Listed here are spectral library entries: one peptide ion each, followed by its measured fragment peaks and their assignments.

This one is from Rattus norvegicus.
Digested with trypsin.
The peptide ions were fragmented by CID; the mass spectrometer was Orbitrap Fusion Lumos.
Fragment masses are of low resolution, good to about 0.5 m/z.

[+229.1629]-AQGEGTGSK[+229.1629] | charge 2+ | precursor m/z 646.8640
230.2 13
273.2 4 a1
301.2 10 b1
318.1 1
376.2 5 y1
401.4 2
429.2 15 b2
463.3 4 y2
470.4 2
486.4 5
488.7 3
498.8 1
514.9 3
520.2 9 y3
521.1 2 y3 isotope
532.9 16
538.5 1
549.1 2
551.1 3
561.7 1
564.0 2
566.7 2
568.3 5
572.2 2
573.3 2
574.9 2
581.8 4
583.9 4
587.2 6
588.9 2
589.8 5
593.2 7
594.3 2
599.2 2
600.1 2
600.9 1
603.0 2
603.9 2
604.8 2
605.7 2
607.0 4
608.9 3
610.1 2
610.8 17
611.6 3
614.1 6
615.1 54
616.2 8
617.1 2
618.5 5
619.7 4
620.4 3
621.3 5 y4
624.8 10
625.5 2
627.1 1
628.9 100
629.8 5
630.6 2
631.8 5
633.0 3
635.1 2
637.1 5
637.9 52 parent-H2O++
638.7 5
655.7 2
664.9 12
672.3 5 b5
678.4 25 y5
682.8 2
690.9 2
703.3 1
729.3 1
733.1 2
741.5 2
755.4 2
773.4 9 b6
789.7 2
807.3 6 y6
811.9 2
830.5 6 b7
864.5 18 y7
874.7 2
917.4 4 b8
935.4 5
941.7 1
974.5 4 y8-H2O
975.5 10 y8-NH3
988.1 2
992.6 12 y8
1021.5 3
1063.6 13
1118.6 5
1120.6 2
1134.6 15
1135.7 26
1136.5 27
1137.6 11
1138.6 11
1145.7 1
ID confidence: almost certain

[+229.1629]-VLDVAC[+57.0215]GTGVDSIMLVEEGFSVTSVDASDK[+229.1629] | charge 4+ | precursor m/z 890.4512
376.3 27 y1
491.3 40 y2
492.3 12 y2 isotope
526.4 7 y8++
543.0 24
552.0 8 b9++
578.4 52 y3
579.4 14 y3 isotope
601.4 24
602.0 15
619.6 7 y10++
649.5 31 y4
650.5 10 y4 isotope
656.5 11 b4
684.8 7
693.1 20 y11++
694.0 11
702.7 19
712.7 7
721.7 25
727.4 30 b5
728.4 12 b5 isotope
746.4 7 y5-H2O
750.2 72
751.0 18
758.8 14
759.5 19
764.4 84 y5
765.4 29 y5 isotope
766.4 9
786.2 24
786.9 7
798.5 13
815.6 8
824.7 81 b14++
825.5 30
831.6 13
841.6 16
850.7 44 y14++
851.7 10
854.7 8
859.6 8 a6
863.5 21 y6
864.7 22
870.6 9
871.9 16 b15-H2O++
872.9 16
877.4 11
881.2 15 b15++
881.9 8
915.4 7
920.9 13
921.8 20
927.2 19
930.9 100 b16++
931.6 28
932.2 11
933.2 13
944.5 7 b7
950.6 17 y7
951.6 9 y7 isotope
956.8 33 y16++
957.6 11
962.4 8
988.7 7
989.3 8
995.3 35 b17++
996.3 9
1013.7 13
1017.9 14
1022.4 58 y17++
1023.2 14
1024.1 27
1045.6 12 b8
1051.6 28 y8
1052.6 9 y8 isotope
1059.5 7 b18++
1060.3 19
1078.9 8
1079.7 10
1088.5 30 b19++
1089.3 12
1102.7 7 b9
1122.7 11
1162.0 32 b20++
1162.8 18
1180.0 20
1180.7 10
1201.7 8 b10
1205.3 15 b21++
1206.2 11
1229.5 8 y21++
1246.1 29
1246.8 20
1258.3 13
1305.7 18
1389.6 10
1390.4 12
1517.9 7
1861.1 7
ID confidence: almost certain

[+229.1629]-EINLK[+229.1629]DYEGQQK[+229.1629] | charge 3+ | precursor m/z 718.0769
230.2 3
359.3 3
376.2 3 y1
472.4 4 b2
489.2 2
504.3 4 y2
514.9 3
521.6 3
528.8 5
529.4 3
537.5 2
544.3 3
583.2 3
585.4 3
586.5 58 b6++ or b3
587.5 6
598.7 2
614.9 2
615.8 2
616.7 3
623.9 2
633.4 2
645.7 2
655.1 3
664.8 100
665.9 7
667.9 4
668.6 6
670.0 4
674.4 2
678.4 3
681.5 2
682.6 5
685.7 3
686.4 7
687.6 3
689.4 15 y4
690.4 5 y4 isotope
692.0 5
693.7 5
694.7 5
695.4 3
697.2 8
698.1 5
699.3 7
700.4 11
701.1 3
702.4 10
703.3 5
704.1 13
706.2 7
707.0 5
709.4 18
710.5 4
711.4 10
712.5 22
730.8 8
732.3 11 b8++
733.0 15
755.3 4
760.9 3
761.6 2
767.3 2
784.0 3
787.9 2
789.5 3
792.5 4
800.1 2
803.7 3
812.5 4
818.6 3
819.4 3
824.8 9 b10++
825.5 2
828.6 5
830.2 2
832.5 6
836.8 2
840.8 5
841.5 5
847.5 2
865.3 3
889.2 7
890.3 2
897.7 9 y11++
898.5 4
899.2 3
905.1 4
918.5 3
953.5 3
962.2 10
963.3 3
981.5 24 y6
982.4 11 y6 isotope
990.0 12
997.9 24
998.7 51
999.7 23
1000.5 5
1096.5 3 y7
ID confidence: almost certain

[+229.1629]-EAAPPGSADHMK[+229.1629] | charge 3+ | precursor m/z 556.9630
230.3 8
299.7 3
322.8 29 y3++
338.2 3
345.2 7
347.2 3
359.3 5
376.3 38 y1
377.2 5 y1 isotope
380.2 9 y4++
411.3 3
415.7 5
428.2 3
430.3 4 b2
457.3 5
459.3 3 y6++
466.6 4
473.4 3
478.8 3
484.7 3
487.3 3
500.3 4
501.2 36 b3
502.3 5 b3 isotope
503.6 5
504.4 3
507.3 53 y2
508.3 10 y2 isotope
509.3 3
517.0 3
518.1 4
521.5 4
524.1 3
525.1 14
526.0 5
526.9 3
527.9 4
529.4 3
530.4 3
531.1 8
532.0 3
532.8 11
533.9 3
535.7 87
537.0 5
539.1 8
540.3 7
541.1 8
542.1 5
543.1 4
545.0 18
546.0 5
547.0 7
548.0 34
549.0 3
550.9 100 parent-H2O+++
567.7 8
568.4 4
576.0 3
581.9 35 b10++
584.9 21 y9++
595.3 3
596.3 3
598.3 6 b4
601.9 3
604.4 3
605.3 3
609.6 4
620.4 3
621.5 3
633.3 3
644.3 12 y3
645.2 3 y3 isotope
647.3 16
655.5 4
665.5 3
690.0 3
710.5 3
711.5 4
720.1 3
737.1 3
747.1 5
748.0 4
752.3 4 b6
756.0 10
756.7 7
757.5 11
758.3 3
759.5 6 y4
767.5 3
768.3 6
839.4 5 b7
910.5 6 b8
955.5 4
956.4 5
957.5 4
958.5 3
1025.5 24 b9
1026.4 8 b9 isotope
1071.7 3
ID confidence: almost certain

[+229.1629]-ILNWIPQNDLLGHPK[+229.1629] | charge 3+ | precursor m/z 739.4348
230.1 10
305.8 9 y3++
343.2 7 b1
376.2 15 y1
390.8 7 y5++
455.3 25 y2-H2O
456.3 11
473.4 87 y2
474.3 20 y2 isotope
502.1 12
539.3 10
551.6 9
557.3 11
566.3 10
568.3 13
570.3 10 b3
607.6 6
608.4 10
609.9 10
614.3 10
618.4 6
635.5 7
639.6 7
642.1 6
645.4 23
646.5 14
647.4 7
648.3 7
652.2 17
653.2 9
663.1 8
667.3 41 y4
668.2 8 y4 isotope
674.4 44 y10++
675.1 23
679.5 10
681.3 8
682.6 13
690.5 15
701.9 9
707.5 11
708.4 9
711.6 6
718.6 12
719.8 17
723.8 22
725.5 7
726.6 8
727.7 25
728.7 15
730.3 16
731.0 17 y11++
733.6 12 parent-H2O+++
756.5 26 b4
758.8 8
763.0 45
763.9 12
766.2 8
768.6 14
771.3 16
771.9 17
772.6 20
773.4 7
780.5 14 y5
781.6 7 y5 isotope
800.4 8
806.5 19
821.8 8
822.7 9
824.1 12 y12++
831.6 10
832.8 7
852.5 7 b5-NH3
858.7 26
861.1 8
862.1 20
863.1 8
864.4 10
869.6 100 b5
870.6 31 b5 isotope
871.6 13
872.8 46 b13++
875.5 7 y6-H2O
881.2 10 y13++
886.8 14
887.5 10
893.6 8 y6
913.4 9
921.6 20
922.6 8
929.8 10
937.9 16 y14++
943.8 17
987.4 8
994.3 30
1030.6 14
1323.9 12 b9
1347.9 16 y10
1550.0 8 b11
1607.0 7 b12
ID confidence: almost certain